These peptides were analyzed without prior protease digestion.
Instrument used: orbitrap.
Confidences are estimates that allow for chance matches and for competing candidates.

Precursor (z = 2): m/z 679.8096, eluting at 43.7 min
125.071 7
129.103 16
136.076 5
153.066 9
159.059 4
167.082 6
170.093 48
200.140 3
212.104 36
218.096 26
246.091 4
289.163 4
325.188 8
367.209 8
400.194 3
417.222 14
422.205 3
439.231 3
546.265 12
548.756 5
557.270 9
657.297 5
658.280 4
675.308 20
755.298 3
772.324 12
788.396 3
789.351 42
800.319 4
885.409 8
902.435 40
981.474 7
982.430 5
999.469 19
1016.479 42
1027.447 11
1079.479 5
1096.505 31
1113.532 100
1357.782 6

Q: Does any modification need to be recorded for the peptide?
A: The answer is no.

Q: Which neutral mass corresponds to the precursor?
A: Computed: 1357.605 Da. Method: (m/z − 1.00728) × 2.

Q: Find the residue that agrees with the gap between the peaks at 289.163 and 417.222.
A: They sit 128.059 apart, and that matches glutamine (Q) (residue mass 128.059).

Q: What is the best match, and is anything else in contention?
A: NMPNLNEEQRN - 0.99

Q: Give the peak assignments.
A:
- internal PN, 212.10
- a2, 218.10
- b2, 246.09
- y2, 289.16
- internal PNL, 325.19
- y3-NH3, 400.19
- y3, 417.22
- internal PNLN, 439.23
- y4, 546.27
- y9-NH3^2, 548.76
- y9^2, 557.27
- y5-H2O, 657.30
- y5-NH3, 658.28
- y5, 675.31
- y6-NH3, 772.32
- y6, 789.35
- y7-NH3, 885.41
- y7, 902.44
- y8, 1016.48
- y9-NH3, 1096.51
- y9, 1113.53

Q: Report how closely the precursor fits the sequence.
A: The deviation from the calculated m/z of 679.8095 is +0.1 ppm.

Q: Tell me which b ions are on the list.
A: b2.